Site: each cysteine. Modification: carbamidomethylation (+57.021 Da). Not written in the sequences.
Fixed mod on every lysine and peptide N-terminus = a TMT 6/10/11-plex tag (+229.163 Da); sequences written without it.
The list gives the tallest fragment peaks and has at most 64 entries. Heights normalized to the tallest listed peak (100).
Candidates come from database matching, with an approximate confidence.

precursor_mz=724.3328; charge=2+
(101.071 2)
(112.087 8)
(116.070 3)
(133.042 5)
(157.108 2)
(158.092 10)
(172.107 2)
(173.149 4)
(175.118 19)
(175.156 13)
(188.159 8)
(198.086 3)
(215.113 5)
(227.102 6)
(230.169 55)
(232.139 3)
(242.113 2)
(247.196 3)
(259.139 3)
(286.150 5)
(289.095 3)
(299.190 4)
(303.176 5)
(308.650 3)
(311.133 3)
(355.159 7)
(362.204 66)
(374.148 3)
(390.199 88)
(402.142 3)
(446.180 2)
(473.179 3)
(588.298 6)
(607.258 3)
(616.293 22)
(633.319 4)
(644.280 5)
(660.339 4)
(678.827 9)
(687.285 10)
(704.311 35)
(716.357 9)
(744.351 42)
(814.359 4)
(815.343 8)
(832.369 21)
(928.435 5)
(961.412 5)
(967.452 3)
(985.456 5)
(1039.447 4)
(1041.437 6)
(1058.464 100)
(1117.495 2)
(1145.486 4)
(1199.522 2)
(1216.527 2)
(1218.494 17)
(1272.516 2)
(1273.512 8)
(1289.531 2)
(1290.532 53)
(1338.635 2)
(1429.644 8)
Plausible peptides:
* CPEQPSGCAGR [0.99]
Molecular formula: C54[13C]4H95N18[15N]O20S2
Explained intensity: 77%
Bonds covered: 10 of 10
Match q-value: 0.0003
From protein: MAM and LDL-receptor class A domain-containing protein (NEMVEDRAFT_v1g239043, A7RL31)
Organism: Nematostella vectensis
Peaks accounted for:
y1	175.118
y2	232.139
y3	303.176
y6	607.258
y7	704.311
y8	832.369
y9	961.412
y10	1058.464
b1	390.199
b3	616.293
b4	744.351
b6	928.435
b7	985.456
b8	1145.486
b9	1216.527
y1-H2O	157.108
y1-NH3	158.092
y2-NH3	215.113
y3-NH3	286.150
y4-NH3	446.180
y7-NH3	687.285
y8-H2O	814.359
y8-NH3	815.343
y10-NH3	1041.437
b7-H2O	967.452
a1	362.204
a3	588.298
a4	716.357
a8	1117.495
internal PE	227.102
internal PSG	242.113
internal GCA	289.095
internal PEQ	355.159
internal PSGC	402.142
internal PSGCA	473.179
imm Q	101.071
imm R-NH3	112.087
imm C(cam)	133.042
intact tag	230.169

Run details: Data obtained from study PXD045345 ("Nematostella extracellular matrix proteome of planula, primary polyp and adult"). Species of origin: Nematostella vectensis. Experimental condition: material: decellularized mesoglea (extracellular matrix). Enzymatic digestion was performed using trypsin. The measurements were made on Q Exactive.